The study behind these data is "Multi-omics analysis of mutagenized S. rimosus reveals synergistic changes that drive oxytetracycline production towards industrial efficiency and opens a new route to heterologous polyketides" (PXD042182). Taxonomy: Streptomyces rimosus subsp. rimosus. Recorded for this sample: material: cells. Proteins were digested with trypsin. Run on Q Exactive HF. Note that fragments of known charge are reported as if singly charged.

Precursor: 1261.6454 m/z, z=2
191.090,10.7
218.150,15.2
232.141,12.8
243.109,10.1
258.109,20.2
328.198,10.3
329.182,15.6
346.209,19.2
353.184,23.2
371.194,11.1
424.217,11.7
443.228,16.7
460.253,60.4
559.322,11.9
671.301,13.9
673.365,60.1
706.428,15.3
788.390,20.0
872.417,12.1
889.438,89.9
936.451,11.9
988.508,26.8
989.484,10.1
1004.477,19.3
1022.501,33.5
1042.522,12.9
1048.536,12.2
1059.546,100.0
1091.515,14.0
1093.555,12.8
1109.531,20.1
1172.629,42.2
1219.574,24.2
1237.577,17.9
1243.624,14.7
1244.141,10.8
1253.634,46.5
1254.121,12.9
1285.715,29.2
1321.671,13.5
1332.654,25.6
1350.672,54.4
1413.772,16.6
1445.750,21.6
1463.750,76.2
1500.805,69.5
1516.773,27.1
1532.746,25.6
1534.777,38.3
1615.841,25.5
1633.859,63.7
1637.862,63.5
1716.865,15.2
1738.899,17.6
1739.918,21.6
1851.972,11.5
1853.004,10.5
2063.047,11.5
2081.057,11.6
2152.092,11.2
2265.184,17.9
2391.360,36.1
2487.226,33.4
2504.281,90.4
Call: EQLANDLTHSQLIAVTDNVNQAK (99%)
Error: -0.4 ppm; Explained intensity: 75%; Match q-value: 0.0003; Source protein: GmrSD restriction endonucleases C-terminal domain-containing protein (SRIMR7_28510, A0ABY3Z708); Position in protein: 143-165
Fragment ions:
y2	218.150
internal-NQ	243.109
b2	258.109
y3-H2O	328.198
y3-NH3	329.182
y3	346.209
b3-H2O	353.184
b3	371.194
b4-H2O	424.217
y4-NH3	443.228
y4	460.253
y5	559.322
b6	671.301
y6	673.365
y7	788.390
y8-NH3	872.417
y8	889.438
y9	988.508
b9-H2O	1004.477
b9	1022.501
y10-NH3	1042.522
y10	1059.546
b10-H2O	1091.515
b10	1109.531
y11	1172.629
b11-H2O	1219.574
b11	1237.577
y12	1285.715
b12-H2O	1332.654
b12	1350.672
y13	1413.772
b13-H2O	1445.750
b13	1463.750
y14	1500.805
b14-H2O	1516.773
b14	1534.777
b15-H2O	1615.841
b15	1633.859
y15	1637.862
y16	1738.899
b19	2063.047
y19	2081.057
y20	2152.092
y21	2265.184